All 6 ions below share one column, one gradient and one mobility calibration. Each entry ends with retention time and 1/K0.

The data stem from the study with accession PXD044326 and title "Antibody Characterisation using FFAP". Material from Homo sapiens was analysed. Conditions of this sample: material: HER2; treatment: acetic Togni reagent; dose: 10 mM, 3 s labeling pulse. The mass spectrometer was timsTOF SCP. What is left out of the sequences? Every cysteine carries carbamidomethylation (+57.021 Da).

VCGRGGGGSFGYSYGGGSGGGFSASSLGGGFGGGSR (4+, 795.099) RT 26.4 min; 1/K0 = 0.983
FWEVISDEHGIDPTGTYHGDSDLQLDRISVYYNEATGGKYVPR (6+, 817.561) RT 32.2 min; 1/K0 = 1.075
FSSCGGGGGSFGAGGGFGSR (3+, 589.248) RT 20.9 min; 1/K0 = 0.877
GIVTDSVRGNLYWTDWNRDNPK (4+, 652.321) RT 27.5 min; 1/K0 = 0.855
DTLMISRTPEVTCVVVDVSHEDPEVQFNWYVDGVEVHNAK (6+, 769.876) RT 32.9 min; 1/K0 = 1.005
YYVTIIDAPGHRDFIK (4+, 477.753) RT 25.8 min; 1/K0 = 0.809